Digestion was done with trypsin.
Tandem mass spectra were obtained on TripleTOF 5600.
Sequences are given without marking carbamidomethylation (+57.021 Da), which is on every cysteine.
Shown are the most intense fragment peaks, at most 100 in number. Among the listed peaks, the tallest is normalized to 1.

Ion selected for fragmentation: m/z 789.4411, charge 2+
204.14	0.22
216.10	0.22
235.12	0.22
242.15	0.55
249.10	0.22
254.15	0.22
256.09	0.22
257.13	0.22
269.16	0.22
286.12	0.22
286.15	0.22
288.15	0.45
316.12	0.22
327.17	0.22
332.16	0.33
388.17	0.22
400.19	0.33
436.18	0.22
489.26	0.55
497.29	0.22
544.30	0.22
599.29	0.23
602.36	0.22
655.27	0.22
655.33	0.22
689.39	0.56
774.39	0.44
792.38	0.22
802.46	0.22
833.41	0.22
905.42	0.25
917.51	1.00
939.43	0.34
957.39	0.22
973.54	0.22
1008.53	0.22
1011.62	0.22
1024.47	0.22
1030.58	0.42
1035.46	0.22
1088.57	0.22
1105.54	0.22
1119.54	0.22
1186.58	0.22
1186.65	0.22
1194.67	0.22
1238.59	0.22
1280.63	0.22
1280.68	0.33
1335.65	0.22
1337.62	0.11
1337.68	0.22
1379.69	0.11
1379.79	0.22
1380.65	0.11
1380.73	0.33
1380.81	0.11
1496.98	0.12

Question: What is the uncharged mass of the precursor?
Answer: Neutral mass = 2 × (m/z − 1.00728) = 1576.868 Da.

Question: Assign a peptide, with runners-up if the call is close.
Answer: VVVSYLDLSLSPTGK
Match probability: 0.99

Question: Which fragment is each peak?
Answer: y2 at 204.14, y5 at 489.26, y6 at 602.36, y7 at 689.39, y8 at 802.46, y9 at 917.51, y10 at 1030.58, y12 at 1280.68, y3-NH3 at 288.15

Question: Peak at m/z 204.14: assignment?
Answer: You are looking at y2 at m/z 204.14, which corresponds to the last 2 residues (GK), charge 1+.

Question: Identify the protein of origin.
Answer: Ig-like domain-containing protein (alcama, A0A8C7PJX4), residues 319 to 333 (shared; other genes: 1).

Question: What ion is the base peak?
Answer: m/z 917.51: y9, the last 9 residues (DLSLSPTGK), charge 1+.

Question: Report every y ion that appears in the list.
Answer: y2, y5, y6, y7, y8, y9, y10 and y12.